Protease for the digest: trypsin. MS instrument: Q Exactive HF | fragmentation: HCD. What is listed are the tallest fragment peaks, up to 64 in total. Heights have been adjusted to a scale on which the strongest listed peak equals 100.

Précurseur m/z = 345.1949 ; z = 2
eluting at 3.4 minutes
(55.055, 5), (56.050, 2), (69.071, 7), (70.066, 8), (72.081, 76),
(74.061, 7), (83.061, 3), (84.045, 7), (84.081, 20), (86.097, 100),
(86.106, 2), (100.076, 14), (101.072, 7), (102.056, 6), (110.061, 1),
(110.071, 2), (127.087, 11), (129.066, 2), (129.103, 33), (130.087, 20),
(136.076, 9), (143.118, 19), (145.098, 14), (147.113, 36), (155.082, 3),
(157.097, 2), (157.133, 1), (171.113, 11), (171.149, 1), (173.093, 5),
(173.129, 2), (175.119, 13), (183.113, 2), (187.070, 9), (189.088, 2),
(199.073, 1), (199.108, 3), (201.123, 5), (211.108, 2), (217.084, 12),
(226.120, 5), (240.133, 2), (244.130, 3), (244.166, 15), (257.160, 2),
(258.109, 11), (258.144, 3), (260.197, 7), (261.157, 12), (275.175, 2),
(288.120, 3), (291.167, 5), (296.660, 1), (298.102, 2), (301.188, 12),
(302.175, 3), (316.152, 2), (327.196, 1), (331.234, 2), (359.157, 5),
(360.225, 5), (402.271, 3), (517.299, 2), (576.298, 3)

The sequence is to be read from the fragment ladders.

The precursor at m/z 345.1949 with charge 2+ has a neutral mass of 688.375 Da.

y ladder as read from the C-terminus, with water plus a proton (19.018) as the base:
y1 147.113: +128.095 = K
y2 260.197: +113.084 = L/I
y3 331.234: +71.037 = A
y4 402.271: +71.037 = A
y5 517.299: +115.028 = D
MH+ minus the last y ion: 172.08 = tentatively A + T, order unknown

b series, read from the N-terminus, beginning at a proton (1.007):
b2 173.093: +172.086 = tentatively A + T, order unknown
b3 288.120: +115.027 = D
b4 359.157: +71.037 = A
What remains between the final b ion and the whole peptide (MH+, less water)? 312.21 = a gap consistent with R + R

Combined: (172.086 Da)DAALK. These steps give only the mass of each gap. L stands for leucine or isoleucine, which have the same mass.

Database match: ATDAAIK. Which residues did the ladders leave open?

AT weighs 172.085, for the gap of 172.086.
Total: 688.376 Da calculated, 688.375 Da from the precursor.

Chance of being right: 0.98
Assignments: 74.061 (immonium T); 84.081 (immonium K-17); 86.097 (immonium L/I); 129.103 (y1-18); 130.087 (y1-17); 145.098 (a2); 147.113 (y1); 155.082 (b2-18); 173.093 (b2); 258.109 (internal DAA); 260.197 (y2); 288.120 (b3); 331.234 (y3); 359.157 (b4); 402.271 (y4); 517.299 (y5)